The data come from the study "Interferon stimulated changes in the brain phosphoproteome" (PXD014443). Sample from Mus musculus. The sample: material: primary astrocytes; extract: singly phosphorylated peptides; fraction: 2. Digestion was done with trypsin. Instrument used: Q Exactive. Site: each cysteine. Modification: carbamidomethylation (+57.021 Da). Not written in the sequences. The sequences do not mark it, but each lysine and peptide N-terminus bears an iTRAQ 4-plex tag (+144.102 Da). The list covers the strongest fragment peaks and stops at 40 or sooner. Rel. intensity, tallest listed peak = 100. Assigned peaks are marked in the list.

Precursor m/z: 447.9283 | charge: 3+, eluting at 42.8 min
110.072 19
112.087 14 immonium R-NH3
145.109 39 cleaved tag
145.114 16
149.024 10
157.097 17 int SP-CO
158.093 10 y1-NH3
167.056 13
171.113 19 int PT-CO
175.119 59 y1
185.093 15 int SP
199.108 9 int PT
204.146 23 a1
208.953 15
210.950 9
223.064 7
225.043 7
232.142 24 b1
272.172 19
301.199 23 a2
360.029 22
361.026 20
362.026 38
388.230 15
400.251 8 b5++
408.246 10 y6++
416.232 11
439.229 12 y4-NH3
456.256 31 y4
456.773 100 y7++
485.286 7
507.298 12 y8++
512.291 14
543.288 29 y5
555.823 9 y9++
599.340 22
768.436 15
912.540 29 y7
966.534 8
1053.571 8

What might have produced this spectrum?
SPTPKSPPSR - 99%